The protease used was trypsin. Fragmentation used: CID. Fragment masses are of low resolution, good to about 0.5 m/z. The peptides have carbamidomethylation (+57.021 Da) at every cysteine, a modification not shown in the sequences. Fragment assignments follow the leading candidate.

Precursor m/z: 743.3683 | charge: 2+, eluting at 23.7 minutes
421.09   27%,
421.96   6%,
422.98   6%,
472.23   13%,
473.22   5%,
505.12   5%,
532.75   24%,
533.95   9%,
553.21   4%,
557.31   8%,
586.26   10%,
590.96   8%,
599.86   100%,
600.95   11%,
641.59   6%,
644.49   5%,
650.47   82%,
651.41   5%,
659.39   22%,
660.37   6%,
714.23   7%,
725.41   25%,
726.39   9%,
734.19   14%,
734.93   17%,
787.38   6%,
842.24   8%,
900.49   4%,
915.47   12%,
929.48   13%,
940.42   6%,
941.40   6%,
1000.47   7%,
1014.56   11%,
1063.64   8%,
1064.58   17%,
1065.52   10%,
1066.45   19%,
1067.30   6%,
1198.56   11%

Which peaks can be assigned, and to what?
472.23	y4+
473.22	y4+ isotope
557.31	b6+
586.26	y5+
590.96	y11-H2O++
599.86	y11++
644.49	b7+
650.47	y12++
714.23	y6+
734.19	precursor-H2O++
900.49	b9+
929.48	y8+
1000.47	y9+
1014.56	b10+
1198.56	y11+

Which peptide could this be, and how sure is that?
  SVTPTASQQNPAER, secure

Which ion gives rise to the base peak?
m/z 599.86: y11++, the last 11 residues (PTASQQNPAER), charge 2+.

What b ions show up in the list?
b6, b7, b9 and b10.